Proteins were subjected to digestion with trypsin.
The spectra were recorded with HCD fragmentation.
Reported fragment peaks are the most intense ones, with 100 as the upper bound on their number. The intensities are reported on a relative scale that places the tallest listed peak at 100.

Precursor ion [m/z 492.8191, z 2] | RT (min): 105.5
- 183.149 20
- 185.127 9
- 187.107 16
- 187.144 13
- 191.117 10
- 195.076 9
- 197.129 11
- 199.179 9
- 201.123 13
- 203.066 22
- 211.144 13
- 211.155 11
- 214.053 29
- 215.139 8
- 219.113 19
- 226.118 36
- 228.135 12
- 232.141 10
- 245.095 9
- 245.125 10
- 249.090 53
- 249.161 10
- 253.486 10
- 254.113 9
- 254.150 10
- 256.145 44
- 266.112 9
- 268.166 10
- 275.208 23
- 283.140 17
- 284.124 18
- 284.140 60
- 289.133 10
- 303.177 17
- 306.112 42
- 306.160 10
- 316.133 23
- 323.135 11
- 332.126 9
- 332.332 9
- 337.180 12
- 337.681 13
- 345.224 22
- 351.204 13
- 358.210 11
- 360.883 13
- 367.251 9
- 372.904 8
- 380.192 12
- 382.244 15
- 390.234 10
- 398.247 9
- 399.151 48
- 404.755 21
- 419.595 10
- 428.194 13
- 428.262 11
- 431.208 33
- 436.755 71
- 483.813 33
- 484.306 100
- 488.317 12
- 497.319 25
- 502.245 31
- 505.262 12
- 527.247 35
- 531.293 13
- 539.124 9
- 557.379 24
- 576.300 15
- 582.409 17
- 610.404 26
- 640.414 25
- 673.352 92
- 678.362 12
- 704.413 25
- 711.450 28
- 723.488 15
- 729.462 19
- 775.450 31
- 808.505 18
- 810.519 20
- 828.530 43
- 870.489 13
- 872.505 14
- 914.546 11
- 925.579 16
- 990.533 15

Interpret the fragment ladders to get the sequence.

Converting the precursor at m/z 492.8191 (2+) to neutral mass gives 983.624 Da.

y series from the C-terminal end, starting value H2O + H+ (19.018):
y? 488.317: +469.299 = an unresolved gap
y? 729.462: +241.145 = a gap that may be L/I + Q (this step gives no order)
y? 828.530: +99.068 = V
From the final y ion to the full peptide (MH+): 156.10 = R

Series: b; read from: N-terminus; start: a proton (1.007):
b? 497.319: +496.312 = an unresolved gap
b? 610.404: +113.085 = L/I
b? 723.488: +113.084 = L/I
b? 810.519: +87.031 = S
Delta (MH+ - H2O - last b): 156.10 = R

Reading, N- to C-terminus: RV(241.145 Da)LLSR (unresolved stretches are given as masses). I and L are not distinguished.

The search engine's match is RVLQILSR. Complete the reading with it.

LQ weighs 241.143, for the gap of 241.145.
Total: 983.624 Da calculated, 983.624 Da from the precursor.

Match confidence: 0.99
Interpreted peaks: 488.317 (y4); 729.462 (y6); 828.530 (y7); 497.319 (b4); 249.161 (b4++); 610.404 (b5); 723.488 (b6); 810.519 (b7); 245.125 (y2-NH3); 358.210 (y3-NH3); 711.450 (y6-H2O); 582.409 (a5); 483.813 (parent-H2O++); 484.306 (parent-NH3++)
Likely also present: DSPWFAVPADDKK (3+), giving 203.066 (b2); 275.208 (y2); 390.234 (y3); 505.262 (y4); 576.300 (y5); 673.352 (y6)